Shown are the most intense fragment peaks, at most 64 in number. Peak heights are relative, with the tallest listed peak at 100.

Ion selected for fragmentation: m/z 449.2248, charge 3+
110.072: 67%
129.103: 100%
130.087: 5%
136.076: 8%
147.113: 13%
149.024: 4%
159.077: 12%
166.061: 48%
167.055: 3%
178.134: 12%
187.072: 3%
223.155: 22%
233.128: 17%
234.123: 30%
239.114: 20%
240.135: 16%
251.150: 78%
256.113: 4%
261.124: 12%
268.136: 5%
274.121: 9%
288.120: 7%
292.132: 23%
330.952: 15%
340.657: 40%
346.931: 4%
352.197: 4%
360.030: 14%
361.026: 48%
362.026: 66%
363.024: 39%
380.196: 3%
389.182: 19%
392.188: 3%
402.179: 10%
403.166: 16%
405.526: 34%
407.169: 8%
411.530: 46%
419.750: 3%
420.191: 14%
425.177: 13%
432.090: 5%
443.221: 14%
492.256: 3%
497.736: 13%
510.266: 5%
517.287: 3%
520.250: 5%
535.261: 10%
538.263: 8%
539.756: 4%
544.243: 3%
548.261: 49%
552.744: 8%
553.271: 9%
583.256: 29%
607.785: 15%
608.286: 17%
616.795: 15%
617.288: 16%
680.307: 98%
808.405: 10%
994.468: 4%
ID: IHTGEKPFEC(+57.02)K (medium, 75%) / IHTGEKPYQC(+57.02)I (very low, 15%)
More than one peptide fits the precursor and some of the fragments.
Neutral mass: 1344.653 Da
Fragment ions, assuming the first: y1 = 147.11; y4 = 583.26; y4²⁺ = 292.13; y5 = 680.31; y5²⁺ = 340.66; y6 = 808.41; y8 = 994.47; y8²⁺ = 497.74; y9²⁺ = 548.26; y10²⁺ = 616.80; y10³⁺ = 411.53; b2 = 251.15; b3 = 352.20; b5 = 538.26; y1-H2O = 129.10; y1-NH3 = 130.09; y10-H2O²⁺ = 607.79; b5-H2O = 520.25; a2 = 223.16; a5 = 510.27; precursor-H2O³⁺ = 443.22; internal-TG = 159.08; internal-GE = 187.07; internal-HT = 239.11; internal-TGE = 288.12; internal-HTGE = 425.18; imm H = 110.07; y10-H2O²⁺+i = 608.29

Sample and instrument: In terms of species, the sample is from Homo sapiens. Fragmented by HCD.